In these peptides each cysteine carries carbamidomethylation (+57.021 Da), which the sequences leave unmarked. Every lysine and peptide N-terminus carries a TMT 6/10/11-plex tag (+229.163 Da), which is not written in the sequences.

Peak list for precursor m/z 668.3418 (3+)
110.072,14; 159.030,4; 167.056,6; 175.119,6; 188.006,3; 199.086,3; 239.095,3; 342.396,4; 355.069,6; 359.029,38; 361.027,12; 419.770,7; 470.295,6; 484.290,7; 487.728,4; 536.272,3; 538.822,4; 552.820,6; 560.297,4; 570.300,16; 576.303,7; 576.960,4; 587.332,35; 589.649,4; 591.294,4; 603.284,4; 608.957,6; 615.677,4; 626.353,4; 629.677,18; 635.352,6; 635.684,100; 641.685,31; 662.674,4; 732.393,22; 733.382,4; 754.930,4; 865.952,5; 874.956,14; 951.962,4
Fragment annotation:
175.119 y1
536.272 y4
732.393 y6
419.770 b3(2+)
484.290 b4(2+)
552.820 b5(2+)
587.332 b6-98(2+)
635.684 precursor-98(3+)
662.674 precursor-17(3+)
110.072 immonium H
Sequence: KNHEHS(+79.97)PVHHSR
Estimated confidence: 0.98
Modified residues: phosphorylation on S6
Molecular formula: C77[13C]8H134N27[15N]2O25P
Theoretical neutral mass: 2002.0052 Da
Precursor error: -0.8 ppm
Explained intensity: 46%
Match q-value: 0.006
Protein: USP6 N-terminal-like protein (Usp6nl, Q80XC3)
Protein positions: 408-419
Protein's organism: Mus musculus
Neutral mass: 2002.004 Da

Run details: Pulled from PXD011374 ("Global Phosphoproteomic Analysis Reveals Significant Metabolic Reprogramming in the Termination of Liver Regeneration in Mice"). The sample originates from Mus musculus. Sample conditions: material: liver; extract: phosphopeptides (IMAC enrichment). For digestion, trypsin was used. Note that the data were acquired on Q Exactive Plus with HCD fragmentation.